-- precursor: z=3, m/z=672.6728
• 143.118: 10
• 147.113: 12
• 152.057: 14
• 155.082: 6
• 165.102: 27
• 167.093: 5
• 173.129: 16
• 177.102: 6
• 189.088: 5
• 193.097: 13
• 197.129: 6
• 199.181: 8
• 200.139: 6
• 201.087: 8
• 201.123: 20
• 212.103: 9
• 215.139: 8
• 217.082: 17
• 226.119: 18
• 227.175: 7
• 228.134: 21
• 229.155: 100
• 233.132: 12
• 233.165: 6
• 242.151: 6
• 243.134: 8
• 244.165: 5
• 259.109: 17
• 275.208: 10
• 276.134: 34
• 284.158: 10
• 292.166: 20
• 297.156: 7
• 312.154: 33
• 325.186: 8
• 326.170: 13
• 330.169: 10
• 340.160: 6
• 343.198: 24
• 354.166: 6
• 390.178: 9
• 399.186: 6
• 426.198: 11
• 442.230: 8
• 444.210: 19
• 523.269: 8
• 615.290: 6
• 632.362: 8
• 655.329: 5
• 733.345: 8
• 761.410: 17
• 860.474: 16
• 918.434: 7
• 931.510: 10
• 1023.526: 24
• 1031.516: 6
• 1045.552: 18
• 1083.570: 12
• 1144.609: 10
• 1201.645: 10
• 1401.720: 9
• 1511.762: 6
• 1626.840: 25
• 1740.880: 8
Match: FQNPQAEGVNAVEDEIKK
Confidence in the match: almost certain
Modifications: none
Elemental formula: C87H138N24O31
Calculated monoisotopic mass: 2014.9960 Da
Precursor mass error: +0.3 ppm
Explained intensity: 28%
Cleavages seen: 11 of 17
From protein: AP2-associated protein kinase 1 (Aak1, Q3UHJ0)
Protein positions: 202-219
Measured neutral mass: 2014.997 Da
Residues whose order the peaks leave open: F1-Q2, P4-Q5, A6-E7, G8-V9, D14-I16
Fragment ions: b2 (276.134), y15 (1626.840), y9 (1045.552), y6 (761.410), b2-NH3 (259.109), y7 (860.474), y1 (147.113), int(PQAE) (426.198), y2 (275.208), y8 (931.510), y11 (1201.645), y13 (1401.720), b3 (390.178), y16 (1740.880), y5 (632.362), int(PQA) (297.156), int(QNP) (340.160), b5 (615.290), y14-H2O (1511.762)

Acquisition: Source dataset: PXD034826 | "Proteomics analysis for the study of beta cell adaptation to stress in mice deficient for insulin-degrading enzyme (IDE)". This sample is of Mus musculus origin. Experimental condition: strain: NOD; material: pancreatic islets. Cleaved with trypsin. Run on timsTOF. Note that fragments of known charge are reported as if singly charged.